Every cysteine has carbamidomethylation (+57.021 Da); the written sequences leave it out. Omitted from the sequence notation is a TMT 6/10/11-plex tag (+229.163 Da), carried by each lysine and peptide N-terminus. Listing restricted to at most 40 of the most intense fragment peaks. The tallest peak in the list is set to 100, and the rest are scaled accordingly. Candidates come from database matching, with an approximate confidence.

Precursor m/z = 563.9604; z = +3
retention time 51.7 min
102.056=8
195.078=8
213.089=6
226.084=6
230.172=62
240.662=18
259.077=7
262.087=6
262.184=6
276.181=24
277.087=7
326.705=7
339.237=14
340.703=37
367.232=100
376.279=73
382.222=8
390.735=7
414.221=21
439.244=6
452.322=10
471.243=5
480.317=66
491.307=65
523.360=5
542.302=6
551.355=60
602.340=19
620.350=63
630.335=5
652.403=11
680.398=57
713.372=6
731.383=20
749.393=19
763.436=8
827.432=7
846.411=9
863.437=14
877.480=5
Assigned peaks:
y1: 376.279
y2: 491.307
y3: 620.350
y4: 749.393
y5: 863.437
b1: 367.232
b2: 480.317
b2++: 240.662
b3: 551.355
b3++: 276.181
b4: 680.398
b4++: 340.703
b5: 827.432
b5++: 414.221
b6++: 471.243
y3-H2O: 602.340
y4-H2O: 731.383
y5-NH3: 846.411
b5-CH4SO: 763.436
b6-CH4SO: 877.480
a1: 339.237
a2: 452.322
a3: 523.360
a4: 652.403
int. EM[Oxidation]-H2O: 259.077
int. M[Oxidation]N: 262.087
int. EM[Oxidation]: 277.087
immonium E: 102.056
intact tag: 230.172
Rank 1: HLAEM[Oxidation]NEEDK (confident, 99%)
Modified residues: oxidation on M5
Cleavages seen: 9 of 9
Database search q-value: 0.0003
Protein match: Prephenate dehydratase (pheA, B8G013)
Location: 190-199
Neutral mass: 1688.859 Da
Cleavage: one end was not made by the enzyme

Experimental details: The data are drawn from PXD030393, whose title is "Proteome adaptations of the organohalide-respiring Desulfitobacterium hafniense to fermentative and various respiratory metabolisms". The material is from Desulfitobacterium hafniense DCB-2. The sample: strain: DCB-2; material: cells; extract: OFF-Gel peptide fraction; fraction: 02. The sample was digested using trypsin. Acquisition: HCD on Orbitrap Fusion Lumos.